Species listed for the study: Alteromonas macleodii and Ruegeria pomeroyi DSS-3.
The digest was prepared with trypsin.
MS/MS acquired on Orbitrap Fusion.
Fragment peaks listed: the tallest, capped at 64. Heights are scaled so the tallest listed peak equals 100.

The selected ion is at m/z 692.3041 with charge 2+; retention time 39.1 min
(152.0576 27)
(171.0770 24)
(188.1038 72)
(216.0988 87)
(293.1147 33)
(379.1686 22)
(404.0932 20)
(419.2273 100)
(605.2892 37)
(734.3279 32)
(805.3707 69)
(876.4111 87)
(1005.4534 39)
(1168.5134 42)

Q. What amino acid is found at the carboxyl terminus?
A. That is lysine (K).

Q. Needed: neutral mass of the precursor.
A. First m/z − 1.00728, then × 2: 1382.594 Da.

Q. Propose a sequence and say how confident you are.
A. NTYEAAEADSGQK
Estimated confidence: 99%
Runners-up: nothing close

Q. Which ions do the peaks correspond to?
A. {"188.1038": "a2", "216.0988": "b2", "293.1147": "int(YE)", "379.1686": "b3", "419.2273": "y4", "605.2892": "y6", "734.3279": "y7", "805.3707": "y8", "876.4111": "y9", "1005.4534": "y10", "1168.5134": "y11"}

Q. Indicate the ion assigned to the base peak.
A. That's y4 at m/z 419.2273, in other words the last 4 residues (SGQK), charge 1+.

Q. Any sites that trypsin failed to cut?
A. Count: 0.